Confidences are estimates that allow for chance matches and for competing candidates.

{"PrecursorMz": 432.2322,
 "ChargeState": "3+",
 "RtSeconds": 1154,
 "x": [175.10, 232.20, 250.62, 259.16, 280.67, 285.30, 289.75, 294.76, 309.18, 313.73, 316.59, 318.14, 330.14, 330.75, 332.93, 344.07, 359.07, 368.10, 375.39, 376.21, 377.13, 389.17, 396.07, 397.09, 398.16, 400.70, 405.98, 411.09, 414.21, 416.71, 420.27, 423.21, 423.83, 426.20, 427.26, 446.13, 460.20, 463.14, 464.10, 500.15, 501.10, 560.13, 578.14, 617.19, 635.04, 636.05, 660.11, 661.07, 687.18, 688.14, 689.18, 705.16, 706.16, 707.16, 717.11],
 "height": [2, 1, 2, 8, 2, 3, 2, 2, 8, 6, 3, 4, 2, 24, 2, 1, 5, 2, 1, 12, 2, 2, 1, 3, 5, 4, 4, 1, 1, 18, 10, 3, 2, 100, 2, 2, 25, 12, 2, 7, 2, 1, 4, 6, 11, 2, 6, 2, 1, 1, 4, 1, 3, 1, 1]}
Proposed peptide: [TMT6plex]-GNVC[Carbamidomethyl]GDSK[TMT6plex]
How sure: very high, 99%
Chemical formula: C47[13C]8H93N13[15N]2O18S
Explained intensity: 76%
Cleavages seen: 5 of 7
Source protein: Elongation factor 1-alpha 2 (Eef1a2, P62631)
Position in protein: 323-330
Taxon: Mus musculus
Observed mass: 1293.675 Da
Stretches of unproven order: G1-V3
Labelled peaks: 259.16: a1 | 289.75: y3 2+ | 309.18: y4-H2O 2+ | 318.14: y4 2+ | 330.75: b4 2+ | 376.21: y1 | 377.13: y1 isotope | 398.16: y5 2+ | 416.71: b6 2+ | 426.20: prec-H2O 3+ | 460.20: b7 2+ | 463.14: y2 | 464.10: y2 isotope | 500.15: b3 | 501.10: b3 isotope | 578.14: y3 | 617.19: y4-H2O | 635.04: y4 | 636.05: y4 isotope | 660.11: b4 | 661.07: b4 isotope

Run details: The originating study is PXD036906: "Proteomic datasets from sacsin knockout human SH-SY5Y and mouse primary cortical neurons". This sample is of Mus musculus origin. The digesting enzyme was trypsin. Note that fragmentation was by CID. Fragment m/z values are accurate only to about 0.5.